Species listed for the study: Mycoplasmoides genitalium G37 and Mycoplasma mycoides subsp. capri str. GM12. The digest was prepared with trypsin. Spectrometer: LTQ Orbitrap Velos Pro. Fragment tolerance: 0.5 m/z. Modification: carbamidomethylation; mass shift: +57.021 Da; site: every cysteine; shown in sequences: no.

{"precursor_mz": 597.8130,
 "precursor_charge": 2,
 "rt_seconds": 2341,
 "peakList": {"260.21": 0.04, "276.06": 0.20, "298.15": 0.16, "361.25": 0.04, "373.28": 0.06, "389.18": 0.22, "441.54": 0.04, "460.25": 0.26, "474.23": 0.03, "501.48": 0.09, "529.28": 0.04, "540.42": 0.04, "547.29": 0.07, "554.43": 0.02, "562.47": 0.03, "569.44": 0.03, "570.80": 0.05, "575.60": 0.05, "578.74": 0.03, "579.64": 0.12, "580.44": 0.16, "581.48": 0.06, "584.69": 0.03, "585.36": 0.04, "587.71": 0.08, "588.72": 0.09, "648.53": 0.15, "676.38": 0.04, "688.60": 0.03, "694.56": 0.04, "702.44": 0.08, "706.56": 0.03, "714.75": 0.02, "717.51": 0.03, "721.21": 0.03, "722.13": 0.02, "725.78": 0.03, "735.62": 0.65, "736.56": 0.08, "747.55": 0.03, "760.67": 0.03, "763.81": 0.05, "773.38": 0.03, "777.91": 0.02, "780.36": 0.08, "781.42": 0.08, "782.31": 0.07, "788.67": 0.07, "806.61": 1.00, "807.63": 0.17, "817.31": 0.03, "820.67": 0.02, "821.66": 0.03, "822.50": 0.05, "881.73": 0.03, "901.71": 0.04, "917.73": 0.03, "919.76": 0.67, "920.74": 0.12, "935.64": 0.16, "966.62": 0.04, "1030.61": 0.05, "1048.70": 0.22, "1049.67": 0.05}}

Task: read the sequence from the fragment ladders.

The 2+ precursor ion, m/z 597.8130, has neutral mass 1193.611 Da.

y series | from C-terminus | start H2O + H+ (19.018):
y2 260.21: +241.19 = a gap (could be K/Q + L/I, in either order)
y3 373.28: +113.07 = L/I
y4 501.48: +128.20 = K/Q
y5 648.53: +147.05 = F
y6 735.62: +87.09 = S
y7 806.61: +70.99 = A
y8 919.76: +113.15 = L/I
How far from the last y ion to MH+? 274.86 = a gap (could be C(+57.02) + D, or F + K/Q, or K/Q + M(+15.99), in either order)

b ladder (N-terminus first), start = proton (1.007):
b2 276.06: +275.05 = a gap (could be C(+57.02) + D, or F + K/Q, or K/Q + M(+15.99), in either order)
b3 389.18: +113.12 = L/I
b4 460.25: +71.07 = A
b5 547.29: +87.04 = S
b6 694.56: +147.27 = F
b7 822.50: +127.94 = K/Q
b8 935.64: +113.14 = L/I
b9 1048.70: +113.06 = L/I
From the last b ion to the whole peptide (MH+, less water): 127.91 = K/Q

Sequence with mass gaps: <gap 275.05>LASF(K/Q)LL(K/Q). Any L could be I.

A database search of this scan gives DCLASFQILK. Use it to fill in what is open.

DC(+57.02) accounts for the 275.05 gap (calc. 275.058).
Calculated mass 1193.611 Da; observed 1193.611 Da.

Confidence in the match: 0.99
Identified fragments: 260.21 (y(2)), 276.06 (b(2)), 361.25 (a(3)), 373.28 (y(3)), 389.18 (b(3)), 460.25 (b(4)), 501.48 (y(4)), 529.28 (b(5)-H2O), 547.29 (b(5)), 588.72 (p-H2O^2), 648.53 (y(5)), 676.38 (b(6)-H2O), 694.56 (b(6)), 717.51 (y(6)-H2O), 735.62 (y(6)), 736.56 (y(6)+i), 788.67 (y(7)-H2O), 806.61 (y(7)), 807.63 (y(7)+i), 822.50 (b(7)), 901.71 (y(8)-H2O), 919.76 (y(8)), 920.74 (y(8)+i), 935.64 (b(8)), 1030.61 (b(9)-H2O), 1048.70 (b(9)), 1049.67 (b(9)+i)